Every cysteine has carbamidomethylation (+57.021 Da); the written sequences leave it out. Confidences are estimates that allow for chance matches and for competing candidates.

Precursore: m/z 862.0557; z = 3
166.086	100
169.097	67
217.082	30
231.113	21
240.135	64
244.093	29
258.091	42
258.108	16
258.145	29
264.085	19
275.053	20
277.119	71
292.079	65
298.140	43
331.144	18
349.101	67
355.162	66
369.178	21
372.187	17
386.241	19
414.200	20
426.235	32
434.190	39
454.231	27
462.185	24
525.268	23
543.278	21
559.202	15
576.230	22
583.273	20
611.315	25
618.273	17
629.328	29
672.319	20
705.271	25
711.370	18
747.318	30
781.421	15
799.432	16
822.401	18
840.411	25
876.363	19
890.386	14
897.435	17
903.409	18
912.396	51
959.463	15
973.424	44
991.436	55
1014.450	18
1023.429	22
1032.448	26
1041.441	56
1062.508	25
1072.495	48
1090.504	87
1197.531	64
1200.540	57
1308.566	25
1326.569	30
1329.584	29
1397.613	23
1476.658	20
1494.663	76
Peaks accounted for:
- 166.09: y1 +F
- 912.40: y8
- 1041.44: y9 +E
- 1197.53: y11 +GV
- 1326.57: y12 +E
- 1397.61: y13 +A
- 1494.66: y14 +P
- 292.08: b2 +MC
- 349.10: b3 +G
- 462.19: b4 +I
- 576.23: b5 +N
- 705.27: b6 +E
- 890.39: b8 +KG
- 991.44: b9 +T
- 1090.50: b10 +V
- 277.12: y2-H2O
- 1023.43: y9-H2O
- 1308.57: y12-H2O
- 1476.66: y14-H2O
- 559.20: b5-NH3
- 973.42: b9-H2O
- 1072.50: b10-H2O
- 264.09: a2
- 434.19: a4
- 1062.51: a10
- 169.10: int PA
- 217.08: int TD
- 240.14: int EK-H2O
- 244.09: int NE
- 258.11: int AEG
- 258.15: int EK
- 298.14: int PAE
- 331.14: int CGI
- 355.16: int PAEG
- 372.19: int NEK
- 386.24: int KGTV
- 414.20: int GINE
- 454.23: int PAEGV
- 583.27: int PAEGVE
Proposed sequence: MCGINEKGTVPAEGVEKEGSTDEF
How sure: high, 99%
Monoisotopic mass: 2583.1469 Da; Backbone bonds with an ion: 14 of 23; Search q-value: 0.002; Source protein: Regulator of chromosome condensation (ran-3, Q18211); Location: 208-231; Taxon: Caenorhabditis elegans; Precursor neutral mass: 2583.145 Da

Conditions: Sampled organism(s): Caenorhabditis elegans. Sample details: strain: syp-4::ha(ie29); gfp::cosa-1(meIs8); genotype: HA-tagged SYP-4, GFP-tagged COSA-1; material: meiotic nuclei from germline; time: young adult (48 hours after L1); medium: peptone-enriched nematode growth medium with E. coli OP50; treatment: bait: anti-HA antibody (SYP-4::HA); extract: anti-HA immunoprecipitation, in-gel digestion. Digestion of the proteins employed chymotrypsin.